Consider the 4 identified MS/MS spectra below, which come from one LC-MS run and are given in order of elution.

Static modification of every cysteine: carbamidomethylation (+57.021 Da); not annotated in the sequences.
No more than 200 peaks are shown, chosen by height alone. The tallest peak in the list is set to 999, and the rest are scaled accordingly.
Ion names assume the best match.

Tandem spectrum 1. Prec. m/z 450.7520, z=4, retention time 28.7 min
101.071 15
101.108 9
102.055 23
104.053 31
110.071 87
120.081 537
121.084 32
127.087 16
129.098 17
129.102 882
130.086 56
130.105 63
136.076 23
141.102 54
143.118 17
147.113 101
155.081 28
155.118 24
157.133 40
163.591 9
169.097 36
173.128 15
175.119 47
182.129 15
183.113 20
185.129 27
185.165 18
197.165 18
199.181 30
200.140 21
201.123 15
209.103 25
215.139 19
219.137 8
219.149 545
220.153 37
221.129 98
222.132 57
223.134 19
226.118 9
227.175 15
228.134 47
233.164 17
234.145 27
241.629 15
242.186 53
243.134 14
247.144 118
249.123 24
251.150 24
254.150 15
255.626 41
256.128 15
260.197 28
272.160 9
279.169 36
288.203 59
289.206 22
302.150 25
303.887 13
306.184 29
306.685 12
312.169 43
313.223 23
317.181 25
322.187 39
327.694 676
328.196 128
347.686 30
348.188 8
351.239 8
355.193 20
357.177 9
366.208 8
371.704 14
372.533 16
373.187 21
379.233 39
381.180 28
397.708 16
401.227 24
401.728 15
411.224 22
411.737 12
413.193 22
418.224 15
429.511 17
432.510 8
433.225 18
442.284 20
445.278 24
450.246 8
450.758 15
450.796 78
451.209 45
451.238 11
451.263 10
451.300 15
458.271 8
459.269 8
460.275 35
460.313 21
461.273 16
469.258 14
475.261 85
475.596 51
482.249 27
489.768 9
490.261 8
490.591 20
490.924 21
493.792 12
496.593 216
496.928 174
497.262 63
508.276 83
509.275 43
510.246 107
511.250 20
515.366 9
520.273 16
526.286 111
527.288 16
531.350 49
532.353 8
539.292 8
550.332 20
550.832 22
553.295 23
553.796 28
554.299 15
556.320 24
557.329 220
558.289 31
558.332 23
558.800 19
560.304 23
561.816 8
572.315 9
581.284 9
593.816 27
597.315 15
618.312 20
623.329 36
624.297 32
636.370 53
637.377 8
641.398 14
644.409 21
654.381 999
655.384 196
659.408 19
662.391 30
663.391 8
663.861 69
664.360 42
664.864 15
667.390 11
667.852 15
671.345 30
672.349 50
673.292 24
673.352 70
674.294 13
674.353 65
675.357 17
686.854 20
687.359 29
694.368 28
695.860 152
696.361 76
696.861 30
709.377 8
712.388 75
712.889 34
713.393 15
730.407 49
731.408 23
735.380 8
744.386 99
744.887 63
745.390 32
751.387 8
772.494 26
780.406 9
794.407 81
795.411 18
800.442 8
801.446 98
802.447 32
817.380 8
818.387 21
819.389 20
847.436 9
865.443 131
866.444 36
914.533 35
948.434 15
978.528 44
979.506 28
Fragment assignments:
- y(1)-H2O, 129.102
- imm. F, 120.081
- y(14)^3, 496.593
- y(14)^3 13C, 496.928
- y(13)^2, 695.860
- y(8), 865.443
- internal-PGFAH, 510.246
- y(1), 147.113
- y(14)^2, 744.386
- y(8)-CH4SO, 801.446
- imm. H, 110.071
- y(7), 794.407
- y(13)^2 13C, 696.361
- y(14)-CH4SO^2, 712.388
- y(13)-CH4SO^2, 663.861
- y(14)^3 13C2, 497.262
- y(1)-H2O 13C, 130.105
- y(14)^2 13C, 744.887
- y(1)-NH3, 130.086
- b(2), 242.186
- y(7)-CH4SO, 730.407
- y(9), 978.528
- y(13)-CH4SO^2 13C, 664.360
- internal-AHL, 322.187
- internal-PGFAHL, 623.329
- y(8) 13C, 866.444
- y(9)-CH4SO, 914.533
- y(14)-CH4SO^2 13C, 712.889
- y(5), 624.297
- y(8)-CH4SO 13C, 802.447
- imm. F 13C, 121.084
- y(14)^2 13C2, 745.390
- imm. M, 104.053
- y(13)^2 13C2, 696.861
- y(13)-H2O^2 13C, 687.359
- y(3), 381.180
- y(2), 234.145
- y(11)^2, 593.816
- y(3)-CH4SO, 317.181
- internal-PGF, 302.150
- y(4)-CH4SO, 445.278
- y(8)-CH4SO^2, 401.227
- b(3), 313.223
- y(7)-CH4SO 13C, 731.408
- y(5)-CH4SO, 560.304
- internal-GFAH, 413.193
- internal-APGF, 373.187
- internal-PGFAH 13C, 511.250
- y(13)-H2O^2, 686.854
- y(7) 13C, 795.411
- y(8)^2, 433.225
- y(10)^3, 372.533
- y(15)^3, 520.273
- y(7)^2, 397.708
- y(13)-CH4SO^2 13C2, 664.864
- y(14)-CH4SO^2 13C2, 713.393
- y(8)-CH4SO^2 13C, 401.728
- internal-FAHL, 469.258
- b(8)^2, 411.737
- b(7)-H2O, 667.390
- internal-AGLD, 357.177
- imm. K, 101.108
- internal-APG, 226.118
- y(9)^2, 489.768
- y(8)-H2O, 847.436
- y(14)-H2O^2, 735.380
- b(9)-H2O^2, 459.269
- y(11)-CH4SO^2, 561.816
Putative peptide: IKAPGFAHLAGLDKM[+15.9949]SK [confident]
Calculated monoisotopic mass: 1798.9764 Da
Share of listed intensity explained: 41%
Bond coverage: 12 of 16
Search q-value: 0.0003
Observed mass: 1798.979 Da

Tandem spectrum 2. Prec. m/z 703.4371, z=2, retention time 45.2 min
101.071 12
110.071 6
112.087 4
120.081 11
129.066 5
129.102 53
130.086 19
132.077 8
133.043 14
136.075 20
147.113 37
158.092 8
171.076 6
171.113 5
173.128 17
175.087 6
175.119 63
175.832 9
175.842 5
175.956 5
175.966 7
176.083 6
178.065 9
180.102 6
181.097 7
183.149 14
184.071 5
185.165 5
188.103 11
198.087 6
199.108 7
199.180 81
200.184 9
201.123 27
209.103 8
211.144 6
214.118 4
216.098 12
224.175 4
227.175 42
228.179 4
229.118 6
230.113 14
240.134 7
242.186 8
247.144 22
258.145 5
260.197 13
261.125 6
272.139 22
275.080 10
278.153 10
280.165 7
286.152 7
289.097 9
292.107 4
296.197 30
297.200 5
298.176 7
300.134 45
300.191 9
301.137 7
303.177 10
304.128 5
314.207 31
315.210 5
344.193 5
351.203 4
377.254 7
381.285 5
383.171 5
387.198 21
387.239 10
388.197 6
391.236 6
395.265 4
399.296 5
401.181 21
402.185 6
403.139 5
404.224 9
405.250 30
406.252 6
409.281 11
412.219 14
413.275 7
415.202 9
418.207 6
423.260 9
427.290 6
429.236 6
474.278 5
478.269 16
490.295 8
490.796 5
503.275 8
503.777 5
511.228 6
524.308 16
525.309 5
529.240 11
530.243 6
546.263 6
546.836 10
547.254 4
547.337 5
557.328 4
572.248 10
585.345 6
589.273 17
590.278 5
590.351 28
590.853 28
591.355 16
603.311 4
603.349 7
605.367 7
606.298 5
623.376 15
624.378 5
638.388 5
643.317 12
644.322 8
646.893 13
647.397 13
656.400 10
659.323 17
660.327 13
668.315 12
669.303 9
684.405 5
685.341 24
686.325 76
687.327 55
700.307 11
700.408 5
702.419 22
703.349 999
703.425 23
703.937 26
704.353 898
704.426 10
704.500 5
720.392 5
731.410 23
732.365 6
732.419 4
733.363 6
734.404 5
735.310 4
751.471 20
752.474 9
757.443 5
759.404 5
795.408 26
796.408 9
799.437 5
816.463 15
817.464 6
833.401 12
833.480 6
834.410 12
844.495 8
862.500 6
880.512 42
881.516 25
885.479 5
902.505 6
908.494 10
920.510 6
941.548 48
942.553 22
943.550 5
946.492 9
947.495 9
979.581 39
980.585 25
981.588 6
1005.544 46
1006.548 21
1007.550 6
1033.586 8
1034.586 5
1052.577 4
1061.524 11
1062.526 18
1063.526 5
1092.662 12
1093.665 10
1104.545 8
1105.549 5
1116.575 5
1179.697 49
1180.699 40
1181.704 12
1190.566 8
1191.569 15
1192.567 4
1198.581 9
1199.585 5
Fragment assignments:
- a(2), 199.180
- y(1)-H2O, 129.102
- y(10), 1179.697
- y(7), 880.512
- b(2), 227.175
- y(10) 13C, 1180.699
- y(8), 979.581
- y(1), 147.113
- b(3), 314.207
- b(3)-H2O, 296.197
- y(10)^2 13C, 590.853
- y(10)^2, 590.351
- y(7) 13C, 881.516
- y(8) 13C, 980.585
- imm. Y, 136.075
- y(6), 751.471
- y(1)-NH3, 130.086
- y(4), 524.308
- y(10)^2 13C2, 591.355
- y(5), 623.376
- y(11)^2 13C, 647.397
- y(2), 260.197
- y(11)^2, 646.893
- y(10) 13C2, 1181.704
- y(9), 1092.662
- b(4)-H2O, 409.281
- y(9)^2, 546.836
- y(9) 13C, 1093.665
- internal-SLV, 300.191
- a(2) 13C, 200.184
- y(6) 13C, 752.474
- y(3), 423.260
- y(8)^2, 490.295
- y(5)-H2O, 605.367
- internal-LSLV, 413.275
- y(7)-H2O, 862.500
- internal-SLVE, 429.236
- y(8) 13C2, 981.588
- b(4), 427.290
- a(4), 399.296
- y(9)^2 13C, 547.337
- b(3) 13C, 315.210
- y(4) 13C, 525.309
- b(3)-H2O 13C, 297.200
- y(5) 13C, 624.378
- y(8)^2 13C, 490.796
- b(2) 13C, 228.179
Putative peptide: LLSLVEKVTYLK [confident]
Calculated monoisotopic mass: 1404.8592 Da
Share of listed intensity explained: 20%
Bond coverage: 11 of 11
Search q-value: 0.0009
Observed mass: 1404.860 Da
Probable second peptide in the scan: KIYPTVNCQPLGMISLM[+15.9949]K (3+, m/z 703.70): b(2) 242.186, b(3) 405.250, b(5) 603.349, b(6) 702.419, y(7) 795.408, b(7) 816.463, y(8) 908.494, y(9) 1005.544, b(9) 1104.545

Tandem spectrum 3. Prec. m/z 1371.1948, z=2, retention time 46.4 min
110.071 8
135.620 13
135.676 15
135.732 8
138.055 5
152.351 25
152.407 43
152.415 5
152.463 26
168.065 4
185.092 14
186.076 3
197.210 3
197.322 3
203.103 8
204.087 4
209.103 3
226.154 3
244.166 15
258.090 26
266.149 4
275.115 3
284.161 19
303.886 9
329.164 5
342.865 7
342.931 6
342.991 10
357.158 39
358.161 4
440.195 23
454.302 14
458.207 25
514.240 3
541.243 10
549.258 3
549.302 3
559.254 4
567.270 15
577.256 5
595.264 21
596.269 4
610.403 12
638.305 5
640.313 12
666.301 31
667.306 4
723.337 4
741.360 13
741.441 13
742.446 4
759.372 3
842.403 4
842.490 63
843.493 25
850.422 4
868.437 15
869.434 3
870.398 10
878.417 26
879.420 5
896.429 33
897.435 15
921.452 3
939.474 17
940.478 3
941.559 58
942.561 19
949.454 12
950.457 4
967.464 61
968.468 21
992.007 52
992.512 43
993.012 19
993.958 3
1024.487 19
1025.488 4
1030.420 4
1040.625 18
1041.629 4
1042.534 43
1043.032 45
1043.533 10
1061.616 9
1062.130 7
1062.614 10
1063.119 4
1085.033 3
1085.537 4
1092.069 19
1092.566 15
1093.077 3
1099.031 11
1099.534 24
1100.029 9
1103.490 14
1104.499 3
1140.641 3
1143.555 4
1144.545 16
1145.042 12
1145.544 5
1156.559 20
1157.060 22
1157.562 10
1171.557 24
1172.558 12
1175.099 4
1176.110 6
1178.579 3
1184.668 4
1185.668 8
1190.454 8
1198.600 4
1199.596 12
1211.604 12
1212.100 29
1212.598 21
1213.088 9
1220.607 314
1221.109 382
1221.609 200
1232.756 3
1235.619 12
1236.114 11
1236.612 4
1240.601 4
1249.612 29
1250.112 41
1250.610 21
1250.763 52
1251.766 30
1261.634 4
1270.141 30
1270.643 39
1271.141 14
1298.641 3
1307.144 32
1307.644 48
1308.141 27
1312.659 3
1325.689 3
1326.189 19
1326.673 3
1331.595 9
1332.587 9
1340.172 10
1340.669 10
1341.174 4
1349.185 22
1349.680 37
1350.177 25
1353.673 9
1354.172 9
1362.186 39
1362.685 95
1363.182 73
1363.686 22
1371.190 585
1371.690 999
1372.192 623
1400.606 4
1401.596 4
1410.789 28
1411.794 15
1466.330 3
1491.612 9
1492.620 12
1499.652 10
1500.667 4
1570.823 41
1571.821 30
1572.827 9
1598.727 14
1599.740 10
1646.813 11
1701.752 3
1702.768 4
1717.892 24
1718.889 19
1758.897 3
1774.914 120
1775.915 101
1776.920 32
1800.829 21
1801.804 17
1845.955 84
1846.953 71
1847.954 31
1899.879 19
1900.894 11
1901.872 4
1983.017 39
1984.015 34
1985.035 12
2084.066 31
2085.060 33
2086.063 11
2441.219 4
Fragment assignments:
- p^2 13C, 1371.690
- p^2 13C2, 1372.192
- p^2, 1371.190
- y(21)^2 13C, 1221.109
- y(21)^2, 1220.607
- y(21)^2 13C2, 1221.609
- y(15), 1774.914
- y(15) 13C, 1775.915
- p-NH3^2, 1362.685
- y(16), 1845.955
- p-NH3^2 13C, 1363.182
- y(16) 13C, 1846.953
- y(7), 842.490
- b(9), 967.464
- y(8), 941.559
- y(11), 1250.763
- y(17)^2, 992.007
- y(18)^2 13C, 1043.032
- y(17)^2 13C, 992.512
- y(18)^2, 1042.534
- y(13), 1570.823
- b(22)^2 13C, 1250.112
- y(22)^2 13C, 1270.643
- internal-VPC, 357.158
- p-H2O^2, 1362.186
- y(17), 1983.017
- y(17) 13C, 1984.015
- y(18) 13C, 2085.060
- b(8), 896.429
- y(15) 13C2, 1776.920
- b(12)^2, 666.301
- y(18), 2084.066
- y(16) 13C2, 1847.954
- y(13) 13C, 1571.821
- y(11) 13C, 1251.766
- y(22)^2, 1270.141
- y(21)-NH3^2, 1212.100
- b(22)^2, 1249.612
- y(12), 1410.789
- internal-PC, 258.090
- b(8)-H2O, 878.417
- y(7) 13C, 843.493
- internal-TVPC, 458.207
- b(11), 1171.557
- y(14), 1717.892
- p-NH3^2 13C2, 1363.686
- b(9) 13C, 968.468
- b(22)^2 13C2, 1250.610
- y(21)-NH3^2 13C, 1212.598
- internal-PCVTH, 595.264
- b(16), 1800.829
- y(8) 13C, 942.561
- b(3)-H2O, 284.161
- y(14) 13C, 1718.889
- b(10), 1024.487
- y(17)^2 13C2, 993.012
- y(19)^2, 1092.069
- b(17), 1899.879
- y(9), 1040.625
- a(9), 939.474
- b(20)^2, 1144.545
- y(19)^2 13C, 1092.566
- b(8) 13C, 897.435
- a(8), 868.437
- y(2), 244.166
- y(12) 13C, 1411.794
- y(22)^2 13C2, 1271.141
- b(2)-H2O, 185.092
- y(4), 454.302
- b(7)-H2O, 741.360
- y(6), 741.441
- y(21)-H2O^2, 1211.604
- y(5), 610.403
- b(6)-H2O, 640.313
- b(11) 13C, 1172.558
- b(9)-H2O, 949.454
- y(17) 13C2, 1985.035
- b(20)^2 13C, 1145.042
- b(13) 13C, 1492.620
- b(17) 13C, 1900.894
- y(18) 13C2, 2086.063
- y(18)^2 13C2, 1043.533
- b(5)-H2O, 541.243
- y(13) 13C2, 1572.827
- b(12), 1331.595
- b(13), 1491.612
- b(12) 13C, 1332.587
- b(2), 203.103
- imm. H, 110.071
- b(20)^2 13C2, 1145.544
- b(8)-H2O 13C, 879.420
- y(22)-NH3^2, 1261.634
- b(15) 13C, 1702.768
- b(5), 559.254
- a(11), 1143.555
- internal-PCVTH 13C, 596.269
- b(9)-H2O 13C, 950.457
- y(9) 13C, 1041.629
- internal-VPC 13C, 358.161
- b(10) 13C, 1025.488
- b(22)-H2O^2, 1240.601
- y(6) 13C, 742.446
- a(8) 13C, 869.434
- b(15), 1701.752
- a(9) 13C, 940.478
- internal-HA, 209.103
- y(2)-H2O, 226.154
- b(7), 759.372
- y(11)-H2O, 1232.756
Putative peptide: TTVPCVTHAGFCCPLVVTMRPIPK [confident]
Calculated monoisotopic mass: 2740.3685 Da
Share of listed intensity explained: 86%
Bond coverage: 18 of 23
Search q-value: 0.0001
Observed mass: 2740.375 Da

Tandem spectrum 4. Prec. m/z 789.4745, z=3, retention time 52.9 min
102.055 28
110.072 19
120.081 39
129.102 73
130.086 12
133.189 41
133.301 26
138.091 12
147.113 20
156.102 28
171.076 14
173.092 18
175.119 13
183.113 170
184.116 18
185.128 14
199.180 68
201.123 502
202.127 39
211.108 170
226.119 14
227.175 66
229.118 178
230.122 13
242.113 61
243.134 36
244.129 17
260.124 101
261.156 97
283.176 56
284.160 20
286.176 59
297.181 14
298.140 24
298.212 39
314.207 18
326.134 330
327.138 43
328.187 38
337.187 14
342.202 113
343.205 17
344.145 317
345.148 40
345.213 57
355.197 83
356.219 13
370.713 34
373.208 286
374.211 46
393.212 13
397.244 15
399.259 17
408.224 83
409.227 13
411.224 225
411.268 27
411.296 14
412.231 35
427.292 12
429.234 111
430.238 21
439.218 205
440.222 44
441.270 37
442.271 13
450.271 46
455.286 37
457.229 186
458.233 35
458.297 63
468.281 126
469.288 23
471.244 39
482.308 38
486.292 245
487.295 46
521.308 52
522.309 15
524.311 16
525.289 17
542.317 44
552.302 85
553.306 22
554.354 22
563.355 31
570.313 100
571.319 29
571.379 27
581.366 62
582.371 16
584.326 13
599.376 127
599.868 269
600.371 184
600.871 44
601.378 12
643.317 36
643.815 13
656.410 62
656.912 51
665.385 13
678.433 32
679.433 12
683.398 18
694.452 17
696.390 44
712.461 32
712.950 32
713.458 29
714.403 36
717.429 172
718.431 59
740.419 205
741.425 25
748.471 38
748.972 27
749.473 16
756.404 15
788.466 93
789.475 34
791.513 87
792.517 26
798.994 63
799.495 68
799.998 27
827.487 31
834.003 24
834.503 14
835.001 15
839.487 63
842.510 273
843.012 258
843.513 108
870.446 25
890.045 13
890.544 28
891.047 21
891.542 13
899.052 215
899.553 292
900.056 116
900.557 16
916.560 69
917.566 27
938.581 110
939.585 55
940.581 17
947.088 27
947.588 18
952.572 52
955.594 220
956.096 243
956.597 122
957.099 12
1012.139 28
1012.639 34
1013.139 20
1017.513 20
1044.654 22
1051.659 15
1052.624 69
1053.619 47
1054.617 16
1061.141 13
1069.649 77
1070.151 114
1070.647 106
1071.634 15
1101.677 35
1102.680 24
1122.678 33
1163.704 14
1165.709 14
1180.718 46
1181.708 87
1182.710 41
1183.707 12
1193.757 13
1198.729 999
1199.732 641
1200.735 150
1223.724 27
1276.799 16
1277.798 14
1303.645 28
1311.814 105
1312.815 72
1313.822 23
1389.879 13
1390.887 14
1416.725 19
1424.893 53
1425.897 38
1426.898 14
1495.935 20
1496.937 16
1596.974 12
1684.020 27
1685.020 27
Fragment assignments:
- y(11), 1198.729
- y(11) 13C, 1199.732
- a(2), 201.123
- b(3)-H2O, 326.134
- b(3), 344.145
- y(17)^2 13C, 899.553
- internal-ISTA, 373.208
- y(16)^2, 842.510
- y(11)^2, 599.868
- y(16)^2 13C, 843.012
- y(18)^2 13C, 956.096
- y(18)^2, 955.594
- y(17)^2, 899.052
- b(4)-H2O, 439.218
- b(4), 457.229
- y(11)^2 13C, 600.371
- b(2), 229.118
- y(6), 717.429
- b(2)-H2O, 211.108
- y(11) 13C2, 1200.735
- y(18)^2 13C2, 956.597
- y(17)^2 13C2, 900.056
- y(20)^2 13C, 1070.151
- internal-DIL, 342.202
- a(4), 429.234
- y(16)^2 13C2, 843.513
- y(20)^2 13C2, 1070.647
- y(12), 1311.814
- internal-STA, 260.124
- b(5), 570.313
- y(2), 261.156
- y(11)-NH3, 1181.708
- b(5)-H2O, 552.302
- y(3), 408.224
- y(20)^2, 1069.649
- y(1)-H2O, 129.102
- y(12) 13C, 1312.815
- y(8), 916.560
- y(15)^2 13C, 799.495
- internal-IL-CO, 199.180
- internal-IL, 227.175
- y(15)^2, 798.994
- y(12)^2, 656.410
- internal-STA-H2O, 242.113
- y(6) 13C, 718.431
- internal-TAL, 286.176
- internal-PGK, 283.176
- y(13), 1424.893
- y(4), 521.308
- y(12)^2 13C, 656.912
- internal-ISTA 13C, 374.211
- y(8)-NH3^2, 450.271
- b(4)-H2O 13C, 440.222
- y(11)^2 13C2, 600.871
- a(5), 542.317
- b(3)-H2O 13C, 327.138
- y(11)-NH3 13C, 1182.710
- b(3) 13C, 345.148
- a(2) 13C, 202.127
- imm. F, 120.081
- internal-ALI, 298.212
- y(13) 13C, 1425.897
- internal-PGKKA, 482.308
- internal-VDI, 328.187
- y(14)^2, 748.471
- internal-DILI, 455.286
- internal-VDIL, 441.270
- y(10), 1101.677
- b(4) 13C, 458.233
- p^3, 789.475
- y(19)^2 13C, 1012.639
- y(13)^2, 712.950
- b(5) 13C, 571.319
- y(13)^2 13C, 713.458
- a(1), 102.055
- y(19)^2, 1012.139
- y(17)-NH3^2, 890.544
- y(18)-NH3^2, 947.088
- y(8) 13C, 917.566
- internal-PGKK, 411.268
- y(16), 1684.020
- y(16) 13C, 1685.020
- y(15)^2 13C2, 799.998
- y(14)^2 13C, 748.972
- y(16)-NH3^2, 834.003
- y(10) 13C, 1102.680
- y(12) 13C2, 1313.822
- b(5)-H2O 13C, 553.306
- y(9), 1044.654
- a(4) 13C, 430.238
- y(17)-NH3^2 13C, 891.047
- y(1), 147.113
- y(14), 1495.935
- y(19)^2 13C2, 1013.139
- internal-LIS, 314.207
- y(18)-NH3^2 13C, 947.588
- b(6), 683.398
- internal-TA, 173.092
- internal-TALI, 399.259
- y(2)-NH3, 244.129
- internal-DIL 13C, 343.205
- y(14) 13C, 1496.937
- y(17)^2 13C3, 900.557
- y(14)^2 13C2, 749.473
- y(16)-NH3^2 13C2, 835.001
- y(4) 13C, 522.309
- y(16)-NH3^2 13C, 834.503
- y(13) 13C2, 1426.898
- internal-AL, 185.128
- b(2) 13C, 230.122
- internal-VDIL 13C, 442.271
- y(17)-NH3^2 13C2, 891.542
- y(3) 13C, 409.227
- y(17)-H2O^2, 890.045
- y(20)-NH3^2, 1061.141
- b(6)-H2O, 665.385
- p^2, 1183.707
- y(15), 1596.974
- y(1)-NH3, 130.086
- y(18)^2 13C3, 957.099
- y(11)^2 13C3, 601.378
- internal-ILIS, 427.292
Putative peptide: EVDILISTALIPGKKAPVLFNK [confident]
Calculated monoisotopic mass: 2365.3985 Da
Share of listed intensity explained: 76%
Bond coverage: 18 of 21
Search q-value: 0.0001
Observed mass: 2365.402 Da

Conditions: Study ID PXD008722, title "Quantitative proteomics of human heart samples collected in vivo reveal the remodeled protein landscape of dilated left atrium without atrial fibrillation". The sample under study is from Homo sapiens. Experimental condition: material: right atrium biopsy; clinical group: mitral valve regurgitation; fraction: 6. Protein cleavage by trypsin. Instrument: Q Exactive, HCD.